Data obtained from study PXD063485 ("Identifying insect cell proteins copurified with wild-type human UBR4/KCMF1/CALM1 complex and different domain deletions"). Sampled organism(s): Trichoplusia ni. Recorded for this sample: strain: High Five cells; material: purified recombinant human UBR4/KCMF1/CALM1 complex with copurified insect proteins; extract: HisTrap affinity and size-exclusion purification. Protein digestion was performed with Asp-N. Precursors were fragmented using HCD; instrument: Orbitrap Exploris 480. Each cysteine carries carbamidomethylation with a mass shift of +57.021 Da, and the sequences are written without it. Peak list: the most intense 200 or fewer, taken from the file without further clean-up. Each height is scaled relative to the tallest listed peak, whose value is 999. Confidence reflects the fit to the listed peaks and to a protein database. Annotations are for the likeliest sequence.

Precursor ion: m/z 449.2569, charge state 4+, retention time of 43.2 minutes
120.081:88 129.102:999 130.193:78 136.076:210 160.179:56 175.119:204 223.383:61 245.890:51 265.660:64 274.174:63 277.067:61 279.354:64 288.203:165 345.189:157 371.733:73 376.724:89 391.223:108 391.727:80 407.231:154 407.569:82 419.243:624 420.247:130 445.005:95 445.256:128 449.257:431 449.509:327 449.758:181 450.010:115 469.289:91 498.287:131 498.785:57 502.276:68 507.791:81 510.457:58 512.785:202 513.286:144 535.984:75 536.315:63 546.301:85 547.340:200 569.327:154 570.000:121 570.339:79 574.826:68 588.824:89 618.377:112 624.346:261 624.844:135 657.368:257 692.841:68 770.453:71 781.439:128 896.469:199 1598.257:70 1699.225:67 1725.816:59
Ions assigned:
m/z 175.119: y(1)
m/z 288.203: y(2)
m/z 419.243: y(3)
m/z 547.340: y(4)
m/z 274.174: y(4)++
m/z 618.377: y(5)
m/z 781.439: y(6)
m/z 391.223: y(6)++
m/z 896.469: y(7)
m/z 512.785: y(8)++
m/z 569.327: y(9)++
m/z 535.984: y(13)+++
m/z 345.189: b(3)
m/z 657.368: b(6)
m/z 770.453: b(7)
m/z 588.824: b(10)++
m/z 624.346: b(11)++
m/z 265.660: y(4)-NH3++
m/z 376.724: b(7)-H2O++
m/z 498.287: b(9)-H2O++
m/z 445.005: p-NH3++++
m/z 449.257: p++++
m/z 469.289: int(RPSK)
m/z 136.076: immonium Y
m/z 391.727: y(6)++ iso1
m/z 420.247: y(3) iso1
m/z 445.256: p-NH3++++ iso1
m/z 449.509: p++++ iso1
m/z 449.758: p++++ iso2
m/z 450.010: p++++ iso3
m/z 498.785: b(9)-H2O++ iso1
m/z 513.286: y(8)++ iso1
m/z 536.315: y(13)+++ iso1
m/z 624.844: b(11)++ iso1
Rank 1: STRPSKIKDYAKMIR
Estimated confidence: 99%
Theoretical neutral mass: 1792.9982 Da
Mass error: +0.2 ppm
Share of listed intensity explained: 68%
Bond coverage: 11 of 14
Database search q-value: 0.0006
From protein: RE1-silencing transcription factor-like isoform X4 (LOC113493546, A0A7E5VGK3)
Protein's organism: Trichoplusia ni